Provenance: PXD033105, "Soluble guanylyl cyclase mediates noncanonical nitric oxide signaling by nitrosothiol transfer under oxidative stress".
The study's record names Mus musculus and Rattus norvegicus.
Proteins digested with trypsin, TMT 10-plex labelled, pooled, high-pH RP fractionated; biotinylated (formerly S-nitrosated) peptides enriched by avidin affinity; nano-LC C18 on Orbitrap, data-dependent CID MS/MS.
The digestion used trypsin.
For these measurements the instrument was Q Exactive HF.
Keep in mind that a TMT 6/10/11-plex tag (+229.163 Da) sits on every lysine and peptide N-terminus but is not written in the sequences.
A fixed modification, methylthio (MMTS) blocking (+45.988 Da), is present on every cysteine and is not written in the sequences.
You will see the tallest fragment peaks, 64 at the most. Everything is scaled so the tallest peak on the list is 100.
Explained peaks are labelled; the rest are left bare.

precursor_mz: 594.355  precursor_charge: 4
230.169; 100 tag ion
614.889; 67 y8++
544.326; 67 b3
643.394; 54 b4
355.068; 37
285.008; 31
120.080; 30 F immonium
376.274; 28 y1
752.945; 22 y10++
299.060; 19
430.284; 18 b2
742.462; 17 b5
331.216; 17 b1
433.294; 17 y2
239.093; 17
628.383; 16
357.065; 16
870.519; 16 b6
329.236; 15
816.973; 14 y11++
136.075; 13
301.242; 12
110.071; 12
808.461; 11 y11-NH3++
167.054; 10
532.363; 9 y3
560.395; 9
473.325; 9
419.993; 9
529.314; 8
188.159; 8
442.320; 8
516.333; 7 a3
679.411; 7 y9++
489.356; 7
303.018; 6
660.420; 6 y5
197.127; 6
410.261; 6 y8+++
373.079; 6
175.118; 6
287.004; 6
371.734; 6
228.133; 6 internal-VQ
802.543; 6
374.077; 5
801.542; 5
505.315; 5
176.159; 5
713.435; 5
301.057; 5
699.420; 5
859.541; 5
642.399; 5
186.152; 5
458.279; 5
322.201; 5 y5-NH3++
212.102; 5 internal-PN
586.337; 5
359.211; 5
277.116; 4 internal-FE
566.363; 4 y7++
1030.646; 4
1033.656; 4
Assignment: TVNVVQFEPNKGAVGK
Certainty: 0.99
Close rivals: none
Modifications: only the fixed ones | Formula: C99[13C]12H183N24[15N]3O29 | Cleavages seen: 13 of 15 | Measured neutral mass: 2373.391 Da | Order not fixed by the main ion series: N10-K11, G12-A13